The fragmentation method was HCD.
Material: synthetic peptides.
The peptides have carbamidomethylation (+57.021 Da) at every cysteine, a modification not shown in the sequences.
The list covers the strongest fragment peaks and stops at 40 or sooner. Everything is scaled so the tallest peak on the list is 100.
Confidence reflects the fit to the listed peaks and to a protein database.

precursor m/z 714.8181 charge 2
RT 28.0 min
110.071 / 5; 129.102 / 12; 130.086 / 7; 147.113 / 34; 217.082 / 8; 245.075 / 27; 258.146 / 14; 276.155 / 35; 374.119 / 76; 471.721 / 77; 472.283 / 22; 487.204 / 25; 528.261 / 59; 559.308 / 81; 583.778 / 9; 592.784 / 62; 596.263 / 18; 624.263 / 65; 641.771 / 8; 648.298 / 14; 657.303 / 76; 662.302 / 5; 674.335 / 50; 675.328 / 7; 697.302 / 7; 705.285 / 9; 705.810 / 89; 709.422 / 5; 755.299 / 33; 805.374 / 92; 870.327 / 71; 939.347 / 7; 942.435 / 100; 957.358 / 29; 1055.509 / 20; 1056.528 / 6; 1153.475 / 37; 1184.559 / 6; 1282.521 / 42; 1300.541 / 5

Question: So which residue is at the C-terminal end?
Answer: Lysine, i.e. K.

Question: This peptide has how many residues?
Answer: Its length is 12 residues.

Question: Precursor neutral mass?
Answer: First m/z − 1.00728, then × 2: 1427.622 Da.

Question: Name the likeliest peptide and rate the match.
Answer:
  DEELHMDSPVEK - 99%

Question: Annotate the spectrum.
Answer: 942.435 y8, 805.374 y7, 705.810 precursor-H2O++, 559.308 y5, 471.721 y8++, 374.119 b3, 657.303 y11++, 870.327 b7, 624.263 b5, 592.784 y10++, 528.261 y9++, 674.335 y6, 1282.521 b11, 1153.475 b10, 276.155 y2, 147.113 y1, 755.299 b6, 957.358 b8, 245.075 b2, 487.204 b4, 1055.509 y9, 596.263 a5, 648.298 y11-H2O++, 258.146 y2-H2O, 129.102 y1-H2O, 583.778 y10-H2O++, 217.082 a2, 641.771 b11++, 130.086 y1-NH3, 939.347 b8-H2O, 1184.559 y10, 110.071 imm. H

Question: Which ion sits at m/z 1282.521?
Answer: m/z 1282.521 represents b11, namely the first 11 residues (DEELHMDSPVE), charge 1+.